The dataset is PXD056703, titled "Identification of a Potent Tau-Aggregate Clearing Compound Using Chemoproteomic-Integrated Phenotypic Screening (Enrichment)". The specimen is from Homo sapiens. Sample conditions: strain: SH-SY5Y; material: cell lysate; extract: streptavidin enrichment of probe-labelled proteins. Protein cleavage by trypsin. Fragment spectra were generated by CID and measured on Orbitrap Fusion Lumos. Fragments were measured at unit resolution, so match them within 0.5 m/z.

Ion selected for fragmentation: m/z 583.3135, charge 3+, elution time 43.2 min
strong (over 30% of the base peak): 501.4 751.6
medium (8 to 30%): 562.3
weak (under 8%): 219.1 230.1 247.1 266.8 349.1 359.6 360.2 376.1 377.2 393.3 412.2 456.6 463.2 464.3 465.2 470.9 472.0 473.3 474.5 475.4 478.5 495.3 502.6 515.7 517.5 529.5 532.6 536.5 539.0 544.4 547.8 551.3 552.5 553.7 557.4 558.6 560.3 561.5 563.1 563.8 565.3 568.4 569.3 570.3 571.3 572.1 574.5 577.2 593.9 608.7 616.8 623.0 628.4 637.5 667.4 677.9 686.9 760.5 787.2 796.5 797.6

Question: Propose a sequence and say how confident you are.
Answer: {"FVPAEM[Oxidation]GTHTVSVK[TMT6plex]": "98%"}

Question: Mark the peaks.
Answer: y1 376.1, y3 562.3, y12 2+ 751.6, b2 247.1, b12 2+ 637.5, b13 2+ 686.9, a2 219.1, y1 iso1 377.2